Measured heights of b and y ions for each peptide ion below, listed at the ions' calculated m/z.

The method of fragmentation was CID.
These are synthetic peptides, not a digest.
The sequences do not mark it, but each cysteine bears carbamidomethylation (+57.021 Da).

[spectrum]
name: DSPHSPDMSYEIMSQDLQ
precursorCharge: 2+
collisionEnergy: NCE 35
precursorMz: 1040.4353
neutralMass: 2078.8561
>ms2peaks
mz 300.119 intensity 1 b3
mz 375.187 intensity 28 y3
mz 437.178 intensity 20 b4
mz 503.246 intensity 42 y4
mz 524.210 intensity 54 b5
mz 559.216 intensity 22 b10(2+)
mz 590.278 intensity 193 y5
mz 621.263 intensity 10 b6
mz 623.738 intensity 10 b11(2+)
mz 680.280 intensity 25 b12(2+)
mz 721.319 intensity 238 y6
mz 736.290 intensity 71 b7
mz 745.800 intensity 41 b13(2+)
mz 789.316 intensity 34 b14(2+)
mz 834.403 intensity 154 y7
mz 853.345 intensity 76 b15(2+)
mz 867.330 intensity 149 b8
mz 910.859 intensity 458 b16(2+)
mz 939.406 intensity 509 y16(2+)
mz 954.362 intensity 137 b9
mz 963.445 intensity 115 y8
mz 967.401 intensity 999 b17(2+)
mz 982.922 intensity 141 y17(2+)
mz 1117.426 intensity 152 b10
mz 1126.509 intensity 60 y9
mz 1213.541 intensity 75 y10
mz 1246.468 intensity 330 b11
mz 1344.581 intensity 49 y11
mz 1359.552 intensity 763 b12
mz 1459.608 intensity 12 y12
mz 1490.593 intensity 676 b13
mz 1556.661 intensity 41 y13
mz 1577.625 intensity 109 b14
mz 1643.693 intensity 19 y14
mz 1705.683 intensity 136 b15
mz 1780.752 intensity 1 y15
mz 1820.710 intensity 97 b16
mz 1877.804 intensity 2 y16
mz 1933.794 intensity 47 b17

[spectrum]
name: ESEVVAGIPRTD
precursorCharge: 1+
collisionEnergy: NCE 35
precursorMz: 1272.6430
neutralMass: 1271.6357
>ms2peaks
mz 391.194 intensity 7 y3
mz 445.193 intensity 6 b4
mz 488.246 intensity 139 y4
mz 544.261 intensity 3 b5
mz 601.330 intensity 47 y5
mz 615.298 intensity 20 b6
mz 658.352 intensity 136 y6
mz 672.320 intensity 52 b7
mz 729.389 intensity 117 y7
mz 785.404 intensity 92 b8
mz 828.457 intensity 82 y8
mz 882.457 intensity 2 b9
mz 927.526 intensity 971 y9
mz 1038.558 intensity 330 b10
mz 1056.568 intensity 225 y10
mz 1139.605 intensity 651 b11
mz 1143.600 intensity 999 y11

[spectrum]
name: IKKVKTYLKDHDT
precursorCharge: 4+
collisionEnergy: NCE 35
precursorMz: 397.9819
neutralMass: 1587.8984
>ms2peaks
mz 120.066 intensity 17 y1
mz 157.121 intensity 1 b4(3+)
mz 185.644 intensity 1 b3(2+)
mz 199.820 intensity 2 b5(3+)
mz 235.092 intensity 32 y2
mz 235.178 intensity 32 b4(2+)
mz 242.186 intensity 32 b2
mz 243.457 intensity 3 y6(3+)
mz 244.093 intensity 2 y4(2+)
mz 287.857 intensity 1 b7(3+)
mz 297.812 intensity 1 y7(3+)
mz 299.226 intensity 48 b5(2+)
mz 308.140 intensity 6 y5(2+)
mz 325.551 intensity 5 b8(3+)
mz 349.750 intensity 5 b6(2+)
mz 368.250 intensity 357 b9(3+)
mz 370.281 intensity 9 b3
mz 372.151 intensity 19 y3
mz 374.193 intensity 28 y9(3+)
mz 407.215 intensity 27 y10(3+)
mz 431.281 intensity 32 b7(2+)
mz 449.914 intensity 142 y11(3+)
mz 452.278 intensity 135 b11(3+)
mz 469.350 intensity 35 b4
mz 487.178 intensity 345 y4
mz 490.621 intensity 765 b12(3+)
mz 492.612 intensity 462 y12(3+)
mz 496.738 intensity 999 y8(2+)
mz 551.871 intensity 14 b9(2+)
mz 560.785 intensity 17 y9(2+)
mz 597.445 intensity 24 b5
mz 609.384 intensity 17 b10(2+)
mz 610.320 intensity 23 y10(2+)
mz 615.273 intensity 126 y5
mz 674.367 intensity 31 y11(2+)
mz 677.914 intensity 8 b11(2+)
mz 698.492 intensity 1 b6
mz 728.357 intensity 6 y6
mz 735.427 intensity 1 b12(2+)
mz 861.556 intensity 8 b7
mz 891.421 intensity 3 y7
mz 974.640 intensity 2 b8
mz 992.468 intensity 1 y8

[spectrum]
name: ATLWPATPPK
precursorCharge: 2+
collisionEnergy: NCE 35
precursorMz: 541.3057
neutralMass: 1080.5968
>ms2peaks
mz 173.092 intensity 24 b2
mz 244.166 intensity 16 y2
mz 257.155 intensity 1 y5(2+)
mz 286.176 intensity 35 b3
mz 305.682 intensity 14 y6(2+)
mz 341.218 intensity 408 y3
mz 398.721 intensity 56 y7(2+)
mz 442.266 intensity 37 y4
mz 455.263 intensity 242 y8(2+)
mz 472.255 intensity 378 b4
mz 505.787 intensity 24 y9(2+)
mz 513.303 intensity 22 y5
mz 569.308 intensity 13 b5
mz 610.356 intensity 999 y6
mz 640.345 intensity 28 b6
mz 741.393 intensity 331 b7
mz 796.435 intensity 433 y7
mz 838.446 intensity 7 b8
mz 909.519 intensity 125 y8
mz 935.499 intensity 9 b9
mz 1010.567 intensity 1 y9

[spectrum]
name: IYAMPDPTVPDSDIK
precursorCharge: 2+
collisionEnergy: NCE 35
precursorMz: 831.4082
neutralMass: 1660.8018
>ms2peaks
mz 260.197 intensity 8 y2
mz 277.155 intensity 83 b2
mz 348.192 intensity 224 b3
mz 375.224 intensity 4 y3
mz 387.206 intensity 3 y7(2+)
mz 437.729 intensity 1 y8(2+)
mz 462.256 intensity 14 y4
mz 479.232 intensity 89 b4
mz 486.256 intensity 16 y9(2+)
mz 576.285 intensity 7 b5
mz 577.283 intensity 5 y5
mz 592.296 intensity 135 y11(2+)
mz 657.816 intensity 125 y12(2+)
mz 674.336 intensity 474 y6
mz 691.312 intensity 40 b6
mz 693.334 intensity 44 y13(2+)
mz 773.404 intensity 23 y7
mz 774.866 intensity 23 y14(2+)
mz 788.365 intensity 5 b7
mz 874.452 intensity 6 y8
mz 889.412 intensity 9 b8
mz 971.504 intensity 177 y9
mz 988.481 intensity 307 b9
mz 1085.534 intensity 2 b10
mz 1086.531 intensity 29 y10
mz 1183.584 intensity 999 y11
mz 1200.561 intensity 11 b11
mz 1287.593 intensity 3 b12
mz 1314.625 intensity 46 y12
mz 1385.662 intensity 54 y13
mz 1402.620 intensity 16 b13
mz 1515.704 intensity 12 b14
mz 1548.725 intensity 1 y14

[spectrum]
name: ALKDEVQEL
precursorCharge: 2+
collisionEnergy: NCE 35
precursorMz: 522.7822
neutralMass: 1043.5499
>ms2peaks
mz 185.128 intensity 96 b2
mz 261.145 intensity 215 y2
mz 279.150 intensity 1 b5(2+)
mz 313.223 intensity 103 b3
mz 328.684 intensity 5 b6(2+)
mz 389.203 intensity 343 y3
mz 392.714 intensity 83 b7(2+)
mz 428.250 intensity 57 b4
mz 430.722 intensity 15 y7(2+)
mz 457.235 intensity 972 b8(2+)
mz 487.264 intensity 37 y8(2+)
mz 488.271 intensity 129 y4
mz 557.293 intensity 183 b5
mz 617.314 intensity 33 y5
mz 656.361 intensity 699 b6
mz 732.341 intensity 203 y6
mz 784.420 intensity 999 b7
mz 860.436 intensity 474 y7
mz 913.463 intensity 466 b8
mz 973.520 intensity 5 y8

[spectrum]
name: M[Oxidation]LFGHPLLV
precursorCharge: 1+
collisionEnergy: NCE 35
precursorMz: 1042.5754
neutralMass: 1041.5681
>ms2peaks
mz 344.254 intensity 16 y3
mz 408.195 intensity 41 b3
mz 441.307 intensity 114 y4
mz 465.217 intensity 19 b4
mz 578.366 intensity 38 y5
mz 602.276 intensity 873 b5
mz 635.388 intensity 150 y6
mz 699.328 intensity 39 b6
mz 782.456 intensity 154 y7
mz 812.412 intensity 313 b7
mz 895.540 intensity 19 y8
mz 925.496 intensity 999 b8

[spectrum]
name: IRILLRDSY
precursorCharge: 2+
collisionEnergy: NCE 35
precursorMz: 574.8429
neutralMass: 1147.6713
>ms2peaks
mz 182.081 intensity 21 y1
mz 269.113 intensity 17 y2
mz 270.192 intensity 62 b2
mz 305.226 intensity 1 b5(2+)
mz 383.277 intensity 105 b3
mz 383.708 intensity 105 y6(2+)
mz 384.140 intensity 10 y3
mz 440.790 intensity 999 b7(2+)
mz 484.306 intensity 121 b8(2+)
mz 496.361 intensity 45 b4
mz 518.301 intensity 23 y8(2+)
mz 540.241 intensity 39 y4
mz 609.445 intensity 74 b5
mz 653.325 intensity 53 y5
mz 765.546 intensity 3 b6
mz 766.409 intensity 80 y6
mz 879.493 intensity 199 y7
mz 880.573 intensity 67 b7
mz 967.605 intensity 4 b8
mz 1035.595 intensity 1 y8

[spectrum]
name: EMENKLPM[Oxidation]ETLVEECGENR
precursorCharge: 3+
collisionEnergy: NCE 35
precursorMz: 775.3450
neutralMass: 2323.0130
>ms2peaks
mz 238.117 intensity 2 y4(2+)
mz 261.090 intensity 30 b2
mz 289.162 intensity 128 y2
mz 318.132 intensity 21 y5(2+)
mz 373.181 intensity 34 b6(2+)
mz 382.653 intensity 44 y6(2+)
mz 390.133 intensity 29 b3
mz 418.204 intensity 69 y3
mz 447.175 intensity 50 y7(2+)
mz 475.226 intensity 448 y4
mz 495.225 intensity 30 b8(2+)
mz 496.709 intensity 204 y8(2+)
mz 504.176 intensity 29 b4
mz 553.251 intensity 98 y9(2+)
mz 559.746 intensity 41 b9(2+)
mz 603.775 intensity 100 y10(2+)
mz 610.270 intensity 254 b10(2+)
mz 632.271 intensity 205 b5
mz 635.257 intensity 572 y5
mz 666.812 intensity 688 b11(2+)
mz 668.296 intensity 313 y11(2+)
mz 716.347 intensity 679 b12(2+)
mz 745.355 intensity 641 b6
mz 764.299 intensity 992 y6
mz 780.868 intensity 70 b13(2+)
mz 790.340 intensity 451 y13(2+)
mz 842.408 intensity 40 b7
mz 845.389 intensity 391 b14(2+)
mz 846.882 intensity 264 y14(2+)
mz 893.342 intensity 999 y7
mz 910.930 intensity 65 y15(2+)
mz 925.404 intensity 374 b15(2+)
mz 953.915 intensity 80 b16(2+)
mz 967.951 intensity 131 y16(2+)
mz 989.443 intensity 60 b8
mz 992.410 intensity 770 y8
mz 1018.436 intensity 167 b17(2+)
mz 1097.993 intensity 16 y18(2+)
mz 1105.494 intensity 185 y9
mz 1118.486 intensity 58 b9
mz 1206.542 intensity 45 y10
mz 1219.533 intensity 43 b10
mz 1332.617 intensity 59 b11
mz 1335.584 intensity 32 y11
mz 1431.686 intensity 43 b12
mz 1482.620 intensity 4 y12
mz 1560.728 intensity 8 b13
mz 1692.757 intensity 3 y14

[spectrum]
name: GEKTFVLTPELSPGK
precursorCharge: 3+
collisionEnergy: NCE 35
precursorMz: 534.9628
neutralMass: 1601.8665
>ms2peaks
mz 187.071 intensity 6 b2
mz 204.134 intensity 2 y2
mz 251.155 intensity 1 y5(2+)
mz 301.187 intensity 43 y3
mz 315.166 intensity 16 b3
mz 331.679 intensity 10 b6(2+)
mz 364.203 intensity 999 y7(2+)
mz 388.219 intensity 113 y4
mz 388.221 intensity 113 b7(2+)
mz 414.727 intensity 202 y8(2+)
mz 416.214 intensity 48 b4
mz 438.745 intensity 497 b8(2+)
mz 471.269 intensity 33 y9(2+)
mz 487.271 intensity 8 b9(2+)
mz 501.303 intensity 36 y5
mz 520.803 intensity 57 y10(2+)
mz 551.793 intensity 15 b10(2+)
mz 563.282 intensity 16 b5
mz 608.335 intensity 68 b11(2+)
mz 630.346 intensity 42 y6
mz 644.861 intensity 7 y12(2+)
mz 651.851 intensity 27 b12(2+)
mz 662.351 intensity 54 b6
mz 700.377 intensity 16 b13(2+)
mz 708.909 intensity 14 y13(2+)
mz 727.398 intensity 578 y7
mz 773.430 intensity 1 y14(2+)
mz 775.435 intensity 90 b7
mz 828.446 intensity 71 y8
mz 876.483 intensity 298 b8
mz 941.530 intensity 6 y9